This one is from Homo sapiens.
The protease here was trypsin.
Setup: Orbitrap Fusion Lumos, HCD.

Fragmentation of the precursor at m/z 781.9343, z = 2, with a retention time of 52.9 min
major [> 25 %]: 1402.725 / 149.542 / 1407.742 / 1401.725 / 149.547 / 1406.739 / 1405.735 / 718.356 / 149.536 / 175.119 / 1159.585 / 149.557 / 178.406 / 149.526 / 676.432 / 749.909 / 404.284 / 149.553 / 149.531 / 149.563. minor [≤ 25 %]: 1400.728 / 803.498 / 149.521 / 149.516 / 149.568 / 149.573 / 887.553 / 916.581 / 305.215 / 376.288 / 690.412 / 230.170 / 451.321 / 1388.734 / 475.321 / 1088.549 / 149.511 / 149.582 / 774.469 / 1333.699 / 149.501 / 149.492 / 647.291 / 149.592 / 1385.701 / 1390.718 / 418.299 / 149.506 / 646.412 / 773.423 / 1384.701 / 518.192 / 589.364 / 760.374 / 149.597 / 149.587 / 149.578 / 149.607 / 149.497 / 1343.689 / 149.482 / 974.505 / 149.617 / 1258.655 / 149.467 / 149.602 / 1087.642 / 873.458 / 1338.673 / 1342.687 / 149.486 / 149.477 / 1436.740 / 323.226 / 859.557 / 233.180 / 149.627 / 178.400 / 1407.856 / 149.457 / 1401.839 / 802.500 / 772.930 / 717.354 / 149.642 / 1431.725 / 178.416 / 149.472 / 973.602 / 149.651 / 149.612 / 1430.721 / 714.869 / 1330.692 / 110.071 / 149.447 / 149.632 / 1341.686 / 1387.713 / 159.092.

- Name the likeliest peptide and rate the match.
  (+304.21)-VANTLIGNWDR
Confidence: firm

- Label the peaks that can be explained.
  y1 175.119; y5 647.291; y6 760.374; y7 873.458; y8 974.505; y9 1088.549; y10 1159.585; b1 404.284; b2 475.321; b3 589.364; b4 690.412; b5 803.498; b6 916.581; b7 973.602; b8 1087.642; a1 376.288; parent-H2O^2 772.930; parent-NH3^2 773.423; imm(W) 159.092; cleaved tag 305.215

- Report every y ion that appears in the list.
  y1, y5, y6, y7, y8, y9 and y10.

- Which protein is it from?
  Mitochondrial-processing peptidase subunit beta (PMPCB, O75439), residues 315 to 325.

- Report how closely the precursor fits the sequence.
  The m/z calculates to 781.9341, so the error is +0.2 ppm.

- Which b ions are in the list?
  b1, b2, b3, b4, b5, b6, b7 and b8.